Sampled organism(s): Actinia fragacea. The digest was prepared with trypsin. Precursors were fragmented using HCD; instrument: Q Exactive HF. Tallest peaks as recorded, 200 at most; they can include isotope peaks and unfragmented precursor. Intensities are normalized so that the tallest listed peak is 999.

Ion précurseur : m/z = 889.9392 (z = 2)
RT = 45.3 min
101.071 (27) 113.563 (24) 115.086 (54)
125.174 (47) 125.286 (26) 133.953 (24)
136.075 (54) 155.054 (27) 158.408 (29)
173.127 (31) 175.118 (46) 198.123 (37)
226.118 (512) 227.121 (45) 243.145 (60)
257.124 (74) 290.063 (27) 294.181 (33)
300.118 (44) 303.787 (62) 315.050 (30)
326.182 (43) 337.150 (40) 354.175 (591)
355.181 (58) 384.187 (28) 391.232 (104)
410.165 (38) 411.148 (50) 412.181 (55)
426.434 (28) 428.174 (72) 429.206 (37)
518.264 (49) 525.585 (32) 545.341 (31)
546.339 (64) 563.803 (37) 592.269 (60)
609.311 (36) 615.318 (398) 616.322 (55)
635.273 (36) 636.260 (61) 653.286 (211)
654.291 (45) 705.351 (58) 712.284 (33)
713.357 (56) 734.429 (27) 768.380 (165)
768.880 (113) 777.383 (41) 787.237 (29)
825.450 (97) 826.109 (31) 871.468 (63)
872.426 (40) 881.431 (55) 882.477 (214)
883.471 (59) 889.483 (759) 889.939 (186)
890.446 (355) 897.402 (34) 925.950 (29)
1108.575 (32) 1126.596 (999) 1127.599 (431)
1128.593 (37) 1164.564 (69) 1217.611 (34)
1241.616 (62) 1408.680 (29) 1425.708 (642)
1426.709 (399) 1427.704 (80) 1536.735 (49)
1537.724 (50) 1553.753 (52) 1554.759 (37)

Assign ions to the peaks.
ion	m/z
y(11)+	1126.60
y(14)+	1425.71
b(3)+	354.18
b(2)+	226.12
y(11)+ isotope	1127.60
y(14)+ isotope	1426.71
y(6)+	615.32
p++ isotope	890.45
y(9)+	882.48
b(6)+	653.29
p++	889.94
y(15)-H2O++	768.38
y(15)-H2O++ isotope	768.88
y(8)+	825.45
y(14)+ 2nd isotope	1427.70
internal-QQ	257.12
internal-QPSD	428.17
b(11)+	1164.56
y(12)+	1241.62
b(6)-NH3+	636.26
b(3)+ isotope	355.18
y(14)++	713.36
p-NH3++	881.43
y(6)+ isotope	616.32
y(15)+	1553.75
y(15)-NH3+	1536.74
y(5)+	518.26
y(1)+	175.12
b(2)+ isotope	227.12
b(6)+ isotope	654.29
internal-PSD	300.12
a(3)+	326.18
y(15)++	777.38
b(3)-NH3+	337.15
y(15)+ isotope	1554.76
a(2)+	198.12
y(11)++	563.80
b(6)-H2O+	635.27
b(8)+	897.40
y(11)-H2O+	1108.58
y(14)-NH3+	1408.68
Imm-Q	101.07

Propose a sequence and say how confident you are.
PQQPSDPFGPIPGSQAR (prob. 0.99)